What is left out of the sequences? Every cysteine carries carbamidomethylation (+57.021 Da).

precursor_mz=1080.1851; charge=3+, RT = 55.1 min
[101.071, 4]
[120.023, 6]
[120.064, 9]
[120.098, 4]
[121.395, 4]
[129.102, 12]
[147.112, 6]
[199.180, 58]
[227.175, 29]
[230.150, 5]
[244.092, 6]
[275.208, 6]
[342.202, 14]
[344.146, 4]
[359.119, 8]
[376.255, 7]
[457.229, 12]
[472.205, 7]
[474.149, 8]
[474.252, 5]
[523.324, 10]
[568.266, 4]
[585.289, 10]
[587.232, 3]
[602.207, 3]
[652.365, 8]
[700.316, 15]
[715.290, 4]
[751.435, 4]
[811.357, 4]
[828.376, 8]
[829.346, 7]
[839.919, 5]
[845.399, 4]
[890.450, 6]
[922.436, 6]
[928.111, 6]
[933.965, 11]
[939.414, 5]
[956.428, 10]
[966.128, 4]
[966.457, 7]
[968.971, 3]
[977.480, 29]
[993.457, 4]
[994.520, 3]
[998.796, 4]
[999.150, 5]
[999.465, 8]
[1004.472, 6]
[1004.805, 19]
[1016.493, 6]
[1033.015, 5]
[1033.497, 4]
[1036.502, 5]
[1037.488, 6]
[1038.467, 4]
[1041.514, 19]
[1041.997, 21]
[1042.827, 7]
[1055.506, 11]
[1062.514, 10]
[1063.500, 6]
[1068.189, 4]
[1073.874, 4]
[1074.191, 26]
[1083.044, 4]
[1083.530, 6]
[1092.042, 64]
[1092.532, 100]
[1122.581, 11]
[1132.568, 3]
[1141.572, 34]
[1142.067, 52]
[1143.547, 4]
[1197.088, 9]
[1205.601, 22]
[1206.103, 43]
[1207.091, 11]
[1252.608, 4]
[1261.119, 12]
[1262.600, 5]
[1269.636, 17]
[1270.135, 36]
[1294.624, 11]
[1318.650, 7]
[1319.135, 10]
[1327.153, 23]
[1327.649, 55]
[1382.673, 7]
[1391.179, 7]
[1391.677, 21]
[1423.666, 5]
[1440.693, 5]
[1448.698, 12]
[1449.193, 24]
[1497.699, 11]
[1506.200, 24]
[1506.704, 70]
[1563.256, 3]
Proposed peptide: LLDDQDQQVTQSSTRVEGDQNEVEFTKK with an M+1 precursor
Confidence: probable, 85%
Intensity explained: 77% | Bonds covered: 23 of 27 | Measured neutral mass: 3237.533 Da (M+1 peak) | Stretches of unproven order: R15-V16, G18-D19, N21-E22
Fragment matches:
m/z 147.112: y1
m/z 275.208: y2
m/z 376.255: y3
m/z 523.324: y4
m/z 652.365: y5
m/z 751.435: y6
m/z 994.520: y8
m/z 1122.581: y9
m/z 1294.624: y11
m/z 1423.666: y12
m/z 839.919: y14++
m/z 890.450: y15++
m/z 933.965: y16++
m/z 977.480: y17++
m/z 1041.514: y18++
m/z 1092.042: y19++
m/z 1141.572: y20++
m/z 1205.601: y21++
m/z 1269.636: y22++
m/z 1327.153: y23++
m/z 1391.179: y24++
m/z 1448.698: y25++
m/z 966.128: y25+++
m/z 1506.200: y26++
m/z 1004.472: y26+++
m/z 227.175: b2
m/z 342.202: b3
m/z 457.229: b4
m/z 585.289: b5
m/z 700.316: b6
m/z 828.376: b7
m/z 956.428: b8
m/z 1055.506: b9
m/z 129.102: y1-H2O
m/z 968.971: y17-NH3++
m/z 1083.044: y19-H2O++
m/z 1083.530: y19-NH3++
m/z 1132.568: y20-H2O++
m/z 1197.088: y21-NH3++
m/z 1261.119: y22-NH3++
m/z 1382.673: y24-NH3++
m/z 1497.699: y26-NH3++
m/z 568.266: b5-NH3
m/z 811.357: b7-NH3
m/z 939.414: b8-NH3
m/z 1037.488: b9-H2O
m/z 1038.467: b9-NH3
m/z 199.180: a2
m/z 1074.191: precursor-NH3+++
m/z 230.150: internal TK
m/z 244.092: internal DQ
m/z 344.146: internal LDD
m/z 359.119: internal DDQ
m/z 472.205: internal LDDQ
m/z 474.149: internal DDQD
m/z 101.071: Imm-Q
m/z 966.457: y25+++ M+1
m/z 1004.805: y26+++ M+1
m/z 1142.067: y20++ M+1
m/z 1206.103: y21++ M+1
m/z 1270.135: y22++ M+1
m/z 1327.649: y23++ M+1
m/z 1391.677: y24++ M+1
m/z 1449.193: y25++ M+1
m/z 1506.704: y26++ M+1

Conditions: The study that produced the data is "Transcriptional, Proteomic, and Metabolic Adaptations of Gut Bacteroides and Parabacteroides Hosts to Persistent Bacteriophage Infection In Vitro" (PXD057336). For digestion, trypsin was used. Fragmentation was carried out by HCD, with Orbitrap Exploris 480 as the instrument.